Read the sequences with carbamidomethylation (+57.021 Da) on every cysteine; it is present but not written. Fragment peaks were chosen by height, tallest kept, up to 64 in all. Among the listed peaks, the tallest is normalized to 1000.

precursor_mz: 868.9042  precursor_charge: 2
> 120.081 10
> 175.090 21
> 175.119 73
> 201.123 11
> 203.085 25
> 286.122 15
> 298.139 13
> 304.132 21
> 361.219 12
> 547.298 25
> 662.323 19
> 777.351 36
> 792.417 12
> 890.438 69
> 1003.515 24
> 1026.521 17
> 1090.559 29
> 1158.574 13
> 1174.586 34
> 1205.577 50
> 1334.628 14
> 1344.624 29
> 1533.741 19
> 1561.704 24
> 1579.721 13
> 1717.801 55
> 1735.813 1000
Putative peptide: LSDSEDSIIDDWSVR
How sure: 99%
Molecular formula: C73H113N19O30
Monoisotopic mass: 1735.7901 Da
Error: +2.2 ppm
Backbone bonds with an ion: 11 of 14
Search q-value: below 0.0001
Protein match: Putative UDP-glucose-hexose-1-phosphate uridylyltransferase (galT, A0A060HP03)
Location: 65-79
Stretches of unproven order: L1-S2, D3-S4, S13-V14
Annotation:
m/z 175.12: y1
m/z 201.12: b2
m/z 298.14: b3-H2O
m/z 361.22: y3
m/z 547.30: y4
m/z 662.32: y5
m/z 777.35: y6
m/z 890.44: y7
m/z 1003.52: y8
m/z 1090.56: y9
m/z 1205.58: y10
m/z 1334.63: y11

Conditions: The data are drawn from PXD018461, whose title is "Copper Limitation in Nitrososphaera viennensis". Organism: Nitrososphaera viennensis EN76. The sample: strain: EN76; material: cells; treatment: copper limitation (TETA chelator); time: 13 days; extract: TRIzol protein extract. Enzyme: trypsin. The spectra were recorded on Q Exactive Plus. Where isotope peaks gave a fragment's charge, it was converted to its singly charged m/z.